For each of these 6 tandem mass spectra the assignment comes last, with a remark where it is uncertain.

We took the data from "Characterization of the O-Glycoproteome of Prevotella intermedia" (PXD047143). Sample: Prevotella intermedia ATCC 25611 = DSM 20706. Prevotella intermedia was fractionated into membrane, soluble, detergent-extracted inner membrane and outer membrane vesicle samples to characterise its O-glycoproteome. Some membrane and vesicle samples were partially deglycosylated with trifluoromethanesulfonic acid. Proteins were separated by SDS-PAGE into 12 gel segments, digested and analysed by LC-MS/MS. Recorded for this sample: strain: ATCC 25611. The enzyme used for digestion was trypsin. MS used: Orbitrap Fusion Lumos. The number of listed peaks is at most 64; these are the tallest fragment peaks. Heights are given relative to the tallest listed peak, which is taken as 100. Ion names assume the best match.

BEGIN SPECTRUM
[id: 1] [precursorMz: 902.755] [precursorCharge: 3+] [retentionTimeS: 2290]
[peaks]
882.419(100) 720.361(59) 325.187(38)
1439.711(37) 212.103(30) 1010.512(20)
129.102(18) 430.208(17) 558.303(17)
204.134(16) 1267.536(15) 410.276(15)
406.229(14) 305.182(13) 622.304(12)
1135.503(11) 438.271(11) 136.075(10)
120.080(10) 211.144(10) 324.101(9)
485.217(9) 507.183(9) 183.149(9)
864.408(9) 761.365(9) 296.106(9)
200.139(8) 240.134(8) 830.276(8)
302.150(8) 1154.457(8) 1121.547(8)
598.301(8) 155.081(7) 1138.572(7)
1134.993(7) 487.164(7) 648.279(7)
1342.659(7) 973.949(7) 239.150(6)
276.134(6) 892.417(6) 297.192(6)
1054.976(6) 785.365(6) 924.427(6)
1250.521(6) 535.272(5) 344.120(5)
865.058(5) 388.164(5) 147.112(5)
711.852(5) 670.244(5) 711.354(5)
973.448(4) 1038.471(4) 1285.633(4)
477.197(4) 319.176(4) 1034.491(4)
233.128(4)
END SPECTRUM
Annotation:
- y1, 147.112
- y2, 204.134
- y3, 305.182
- y4, 406.229
- y5, 535.272
- y6, 622.304
- y7, 785.365
- y8, 882.419
- y9, 1010.512
- y10, 1138.572
- y11, 1285.633
- y12, 1342.659
- y13, 1439.711
- y13 2+, 720.361
- y17 2+, 973.448
- y18 2+, 1054.976
- y19 2+, 1134.993
- y22 3+, 865.058
- b2, 211.144
- b3, 325.187
- b4, 438.271
- b5, 598.301
- b6, 761.365
- b7, 924.427
- b8, 1038.471
- b10, 1267.536
- y1-H2O, 129.102
- y8-H2O, 864.408
- y10-NH3, 1121.547
- y13-H2O 2+, 711.354
- y13-NH3 2+, 711.852
- b10-NH3, 1250.521
- a2, 183.149
- a3, 297.192
- a4, 410.276
- int. PG, 155.081
- int. PN, 212.103
- int. FQ, 276.134
- int. C(+57.02)Y-CO, 296.106
- int. PGF, 302.150
- int. C(+57.02)Y, 324.101
- int. NND, 344.120
- int. NIC(+57.02), 388.164
- int. PGFQ, 430.208
- int. PYSE, 477.197
- int. PNIC(+57.02), 485.217
- int. C(+57.02)YY, 487.164
- int. YNND, 507.183
- int. PGFQK, 558.303
- int. PNIC(+57.02)Y, 648.279
- imm(F), 120.080
- imm(Y), 136.075
- y17 2+ 13C, 973.949
- y19 2+ 13C, 1135.503
Top hit: LPNIC(+57.02)YYNNDPGFQKPYSETTGK
Confidence in the match: 0.99

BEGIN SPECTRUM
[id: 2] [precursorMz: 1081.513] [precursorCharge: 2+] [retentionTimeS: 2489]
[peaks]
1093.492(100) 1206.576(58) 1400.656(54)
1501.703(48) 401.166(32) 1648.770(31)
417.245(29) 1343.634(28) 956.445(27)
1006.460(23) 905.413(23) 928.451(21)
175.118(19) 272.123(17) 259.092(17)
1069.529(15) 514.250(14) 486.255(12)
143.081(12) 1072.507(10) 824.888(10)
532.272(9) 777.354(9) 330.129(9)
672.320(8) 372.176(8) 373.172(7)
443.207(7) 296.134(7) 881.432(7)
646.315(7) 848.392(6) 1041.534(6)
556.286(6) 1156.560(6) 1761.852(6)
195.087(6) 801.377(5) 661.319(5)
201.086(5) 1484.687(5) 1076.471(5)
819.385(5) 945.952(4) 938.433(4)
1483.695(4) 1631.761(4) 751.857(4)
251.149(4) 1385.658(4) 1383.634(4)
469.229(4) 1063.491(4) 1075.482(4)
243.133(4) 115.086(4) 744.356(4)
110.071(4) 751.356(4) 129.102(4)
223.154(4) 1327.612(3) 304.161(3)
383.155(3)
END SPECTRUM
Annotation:
- y1, 175.118
- y2, 304.161
- y3, 417.245
- y4, 532.272
- y5, 646.315
- y6, 777.354
- y7, 848.392
- y8, 905.413
- y9, 1006.460
- y10, 1093.492
- y11, 1206.576
- y12, 1343.634
- y12 2+, 672.320
- y13, 1400.656
- y14, 1501.703
- y14 2+, 751.356
- y15, 1648.770
- y15 2+, 824.888
- y16, 1761.852
- y16 2+, 881.432
- y17 2+, 945.952
- b2, 143.081
- b3, 272.123
- b4, 401.166
- b5, 514.250
- b6, 661.319
- b8, 819.385
- b9, 956.445
- b10, 1069.529
- b11, 1156.560
- b14, 1385.658
- y10-H2O, 1075.482
- y10-NH3, 1076.471
- y13-NH3, 1383.634
- y14-H2O, 1483.695
- y14-NH3, 1484.687
- b4-H2O, 383.155
- b7-H2O, 744.356
- b8-H2O, 801.377
- b9-H2O, 938.433
- a2, 115.086
- a4, 373.172
- a5, 486.255
- a9, 928.451
- a10, 1041.534
- p-H2O 2+, 1072.507
- int. GH, 195.087
- int. AE, 201.086
- int. HI-CO, 223.154
- int. EL, 243.133
- int. HI, 251.149
- int. EE, 259.092
- int. TGH, 296.134
- int. AEE, 330.129
- int. EEL, 372.176
- imm(H), 110.071
- y14 2+ 13C, 751.857
Top hit: AAEELFTGHISTGAMNDLER
Confidence in the match: 0.50
Runners-up: AAEEIFTGHISTGAMNDLER (0.50)

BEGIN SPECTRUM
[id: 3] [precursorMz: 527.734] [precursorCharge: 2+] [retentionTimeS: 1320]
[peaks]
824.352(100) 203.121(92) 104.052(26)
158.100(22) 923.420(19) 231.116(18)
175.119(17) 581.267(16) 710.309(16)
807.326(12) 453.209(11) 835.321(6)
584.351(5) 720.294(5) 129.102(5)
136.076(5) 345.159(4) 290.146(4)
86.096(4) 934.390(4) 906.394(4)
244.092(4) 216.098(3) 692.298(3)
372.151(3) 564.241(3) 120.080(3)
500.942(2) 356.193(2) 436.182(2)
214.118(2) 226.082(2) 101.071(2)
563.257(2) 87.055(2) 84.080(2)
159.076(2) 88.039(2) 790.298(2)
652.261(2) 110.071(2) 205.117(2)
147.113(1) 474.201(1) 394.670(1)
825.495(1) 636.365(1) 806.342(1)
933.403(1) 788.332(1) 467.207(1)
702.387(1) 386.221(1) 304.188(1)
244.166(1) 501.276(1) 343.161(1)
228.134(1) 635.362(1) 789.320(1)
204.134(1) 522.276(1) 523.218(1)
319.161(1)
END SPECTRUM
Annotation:
- y1, 175.119
- y2, 290.146
- y3, 453.209
- y4, 581.267
- y5, 710.309
- y6, 824.352
- y7, 923.420
- b2, 231.116
- b3, 345.159
- b4, 474.201
- y3-NH3, 436.182
- y4-H2O, 563.257
- y4-NH3, 564.241
- y5-H2O, 692.298
- y6-H2O, 806.342
- y6-NH3, 807.326
- y7-NH3, 906.394
- a2, 203.121
- int. VN, 214.118
- int. NE-CO, 216.098
- int. NE-H2O, 226.082
- int. NE, 244.092
- int. VNE, 343.161
- int. NEQ, 372.151
- imm(N), 87.055
- imm(D), 88.039
- imm(Q), 101.071
- imm(M), 104.052
- imm(Y), 136.076
Top hit: MVNEQYDR
Confidence in the match: 0.99

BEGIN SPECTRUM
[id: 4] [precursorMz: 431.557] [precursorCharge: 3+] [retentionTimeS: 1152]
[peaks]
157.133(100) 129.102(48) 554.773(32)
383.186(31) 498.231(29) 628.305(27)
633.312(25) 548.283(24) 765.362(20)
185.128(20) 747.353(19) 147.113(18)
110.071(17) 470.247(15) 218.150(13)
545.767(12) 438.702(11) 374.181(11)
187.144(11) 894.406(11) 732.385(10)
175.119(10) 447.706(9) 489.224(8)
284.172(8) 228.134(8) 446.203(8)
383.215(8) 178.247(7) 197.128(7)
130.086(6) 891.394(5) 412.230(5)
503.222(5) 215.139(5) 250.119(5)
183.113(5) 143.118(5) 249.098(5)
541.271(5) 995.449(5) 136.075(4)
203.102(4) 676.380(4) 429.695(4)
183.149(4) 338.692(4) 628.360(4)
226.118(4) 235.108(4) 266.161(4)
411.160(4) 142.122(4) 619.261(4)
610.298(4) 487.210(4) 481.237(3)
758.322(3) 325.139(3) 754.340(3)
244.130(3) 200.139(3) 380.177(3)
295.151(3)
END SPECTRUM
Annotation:
- y1, 147.113
- y2, 218.150
- y4, 412.230
- y5, 541.271
- y6, 628.305
- y7, 765.362
- y7 2+, 383.186
- y8, 894.406
- y8 2+, 447.706
- y9, 995.449
- y9 2+, 498.231
- y10 2+, 554.773
- b2, 185.128
- y1-H2O, 129.102
- y1-NH3, 130.086
- y2-H2O, 200.139
- y6-H2O, 610.298
- y7-H2O, 747.353
- y7-H2O 2+, 374.181
- y8-H2O 2+, 438.702
- y9-H2O 2+, 489.224
- y10-H2O 2+, 545.767
- a2, 157.133
- int. LT-CO, 187.144
- int. LT-H2O, 197.128
- int. LT, 215.139
- int. HSEG, 411.160
- int. LTEH, 481.237
- imm(H), 110.071
Top hit: AILTEHSEGHAK
Confidence in the match: 0.99

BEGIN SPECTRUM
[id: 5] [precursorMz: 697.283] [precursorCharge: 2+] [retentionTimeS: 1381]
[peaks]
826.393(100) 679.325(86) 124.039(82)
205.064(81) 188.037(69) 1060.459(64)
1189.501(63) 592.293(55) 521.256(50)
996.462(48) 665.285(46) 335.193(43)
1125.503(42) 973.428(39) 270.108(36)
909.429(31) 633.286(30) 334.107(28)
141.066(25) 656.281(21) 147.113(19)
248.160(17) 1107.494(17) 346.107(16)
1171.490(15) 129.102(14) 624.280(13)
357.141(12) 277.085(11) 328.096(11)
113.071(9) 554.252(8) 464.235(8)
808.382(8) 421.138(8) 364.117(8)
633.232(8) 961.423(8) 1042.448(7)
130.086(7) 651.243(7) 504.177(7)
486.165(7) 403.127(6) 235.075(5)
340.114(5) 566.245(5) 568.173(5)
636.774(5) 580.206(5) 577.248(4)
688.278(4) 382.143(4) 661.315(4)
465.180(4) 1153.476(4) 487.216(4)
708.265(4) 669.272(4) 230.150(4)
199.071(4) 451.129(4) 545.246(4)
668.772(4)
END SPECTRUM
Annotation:
- y1, 147.113
- y2, 248.160
- y3, 335.193
- y4, 464.235
- y5, 521.256
- y6, 592.293
- y7, 679.325
- y8, 826.393
- y9, 973.428
- y9 2+, 487.216
- y10, 1060.459
- y11, 1189.501
- y12 2+, 668.772
- b2, 205.064
- b3, 334.107
- b4, 421.138
- b5, 568.173
- y1-H2O, 129.102
- y1-NH3, 130.086
- y2-H2O, 230.150
- y7-H2O, 661.315
- y8-H2O, 808.382
- y9-CH4SO, 909.429
- y10-CH4SO, 996.462
- y10-H2O, 1042.448
- y11-CH4SO, 1125.503
- y11-H2O, 1171.490
- y12-CH4SO 2+, 636.774
- b2-CH4SO, 141.066
- b3-CH4SO, 270.108
- b4-CH4SO, 357.141
- b4-H2O, 403.127
- b5-CH4SO, 504.177
- b6-CH4SO, 651.243
- p-CH4SO 2+, 665.285
- p-H2O 2+, 688.278
- int. SM(+15.99), 235.075
- int. M(+15.99)E, 277.085
- int. M(+15.99)ES-H2O, 346.107
- int. M(+15.99)ES, 364.117
- int. SM(+15.99)F, 382.143
- y12 2+ 13C, 669.272
Top hit: GM(+15.99)ESM(+15.99)FSAGESTK
Confidence in the match: 0.99

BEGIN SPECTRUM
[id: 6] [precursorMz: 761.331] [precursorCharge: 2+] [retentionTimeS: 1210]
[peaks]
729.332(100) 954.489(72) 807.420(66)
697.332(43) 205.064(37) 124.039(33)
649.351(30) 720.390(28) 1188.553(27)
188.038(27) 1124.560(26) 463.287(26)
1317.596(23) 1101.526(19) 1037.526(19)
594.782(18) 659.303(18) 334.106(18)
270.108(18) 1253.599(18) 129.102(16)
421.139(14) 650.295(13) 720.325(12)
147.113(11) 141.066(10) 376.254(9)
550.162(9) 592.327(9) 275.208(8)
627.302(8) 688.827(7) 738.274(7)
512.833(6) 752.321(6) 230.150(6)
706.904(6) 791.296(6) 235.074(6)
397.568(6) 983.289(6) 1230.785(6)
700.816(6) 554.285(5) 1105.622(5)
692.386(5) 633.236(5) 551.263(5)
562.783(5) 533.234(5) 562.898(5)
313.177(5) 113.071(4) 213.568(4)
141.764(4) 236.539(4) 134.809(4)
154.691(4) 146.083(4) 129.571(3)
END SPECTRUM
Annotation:
- y1, 147.113
- y2, 275.208
- y3, 376.254
- y4, 463.287
- y5, 592.327
- y6, 649.351
- y7, 720.390
- y8, 807.420
- y9, 954.489
- y10, 1101.526
- y10 2+, 551.263
- y11, 1188.553
- y11 2+, 594.782
- y12, 1317.596
- y12 2+, 659.303
- b2, 205.064
- b3, 334.106
- b4, 421.139
- y1-H2O, 129.102
- y10-CH4SO, 1037.526
- y11-CH4SO, 1124.560
- y11-CH4SO 2+, 562.783
- y12-CH4SO, 1253.599
- y12-CH4SO 2+, 627.302
- y12-H2O 2+, 650.295
- b2-CH4SO, 141.066
- b3-CH4SO, 270.108
- b5-H2O, 550.162
- b7-CH4SO, 738.274
- p-CH4SO 2+, 729.332
- p-H2O 2+, 752.321
- int. TK, 230.150
- int. SM(+15.99), 235.074
Top hit: GM(+15.99)ESM(+15.99)FSAGESTKK
Confidence in the match: 0.99